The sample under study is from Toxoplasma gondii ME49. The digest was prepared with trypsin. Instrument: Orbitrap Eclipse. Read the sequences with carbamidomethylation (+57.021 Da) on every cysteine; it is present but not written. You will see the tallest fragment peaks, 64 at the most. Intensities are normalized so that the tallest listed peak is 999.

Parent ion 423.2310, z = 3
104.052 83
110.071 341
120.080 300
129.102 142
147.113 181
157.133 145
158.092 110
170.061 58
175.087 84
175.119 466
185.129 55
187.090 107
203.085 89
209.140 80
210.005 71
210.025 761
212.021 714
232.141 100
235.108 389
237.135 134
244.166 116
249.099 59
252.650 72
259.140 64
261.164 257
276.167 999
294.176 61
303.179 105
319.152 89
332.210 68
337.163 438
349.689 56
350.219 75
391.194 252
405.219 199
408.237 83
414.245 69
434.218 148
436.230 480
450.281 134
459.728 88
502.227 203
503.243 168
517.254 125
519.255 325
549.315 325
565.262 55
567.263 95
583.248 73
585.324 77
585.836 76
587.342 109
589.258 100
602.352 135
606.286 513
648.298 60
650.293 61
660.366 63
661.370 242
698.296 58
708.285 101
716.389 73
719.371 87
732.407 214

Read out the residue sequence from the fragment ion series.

The uncharged mass of the precursor at m/z 423.2310 (3+) is 1266.671 Da.

y ladder, read from the C-terminal end, beginning with water plus a proton (19.018):
y1 175.119: +156.101 = R
y2 276.167: +101.048 = T
y3 391.194: +115.027 = D
y4 519.255: +128.061 = Q
y5 606.286: +87.031 = S
y6 719.371: +113.085 = L/I
From the last y ion up to MH+: 548.31 = an unread stretch

Stepping through the b ions from the N-terminus, beginning from a proton (1.007):
b? 337.163: +336.156 = an unread stretch
b? 436.230: +99.067 = V
b? 549.315: +113.085 = L/I

What the steps support is [336.156 Da]VLLSQDTR; they leave the rest open. L = Leu or Ile.

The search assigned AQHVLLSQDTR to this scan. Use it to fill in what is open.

The gap of 336.156 is AQH, calculated 336.155.
Whole peptide: calculated 1266.668 Da, measured 1266.671.

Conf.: firm, 99%
Peaks accounted for: immonium H 110.071; y1-NH3 158.092; y1 175.119; internal HV-CO 209.140; internal HV 237.135; y2-NH3 259.140; y2 276.167; b3-H2O 319.152; b3 337.163; internal HVL 350.219; y3 391.194; a4 408.237; b4 436.230; y4-NH3 502.227; y4 519.255; b5 549.315; y5-NH3 589.258; y5 606.286; y6 719.371; b7-NH3 732.407